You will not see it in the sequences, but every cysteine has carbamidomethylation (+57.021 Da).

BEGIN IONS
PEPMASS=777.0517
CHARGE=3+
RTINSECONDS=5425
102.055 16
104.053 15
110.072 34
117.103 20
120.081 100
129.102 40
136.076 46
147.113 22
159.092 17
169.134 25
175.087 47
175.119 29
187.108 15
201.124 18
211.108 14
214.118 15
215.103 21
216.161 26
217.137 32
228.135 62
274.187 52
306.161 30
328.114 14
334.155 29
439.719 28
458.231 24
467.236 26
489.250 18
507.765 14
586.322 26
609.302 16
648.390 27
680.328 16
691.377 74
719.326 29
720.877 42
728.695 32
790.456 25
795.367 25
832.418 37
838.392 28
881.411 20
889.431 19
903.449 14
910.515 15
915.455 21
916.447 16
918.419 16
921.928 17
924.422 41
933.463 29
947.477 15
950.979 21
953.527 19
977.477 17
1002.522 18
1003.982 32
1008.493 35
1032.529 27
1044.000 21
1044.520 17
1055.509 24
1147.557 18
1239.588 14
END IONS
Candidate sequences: {"VNVGHSFHVIFDDSSNQSVLK": "tentative, 45%"}
Fragment assignments:
- immonium F, 120.081
- y1-H2O, 129.102
- immonium H, 110.072
- b8++, 439.719
- y1, 147.113
- b9++, 489.250
- b2, 214.118
- y16-NH3++, 903.449
- y11, 1239.588

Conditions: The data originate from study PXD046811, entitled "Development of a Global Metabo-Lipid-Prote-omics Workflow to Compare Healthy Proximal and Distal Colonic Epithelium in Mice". Sampled organism(s): Mus musculus. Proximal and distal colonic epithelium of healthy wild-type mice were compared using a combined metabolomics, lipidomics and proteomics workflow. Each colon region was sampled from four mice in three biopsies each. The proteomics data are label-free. Sample conditions: genotype: wild type; health: healthy. Digestion enzyme: trypsin. Instrument: Q Exactive HF-X; fragmentation: HCD.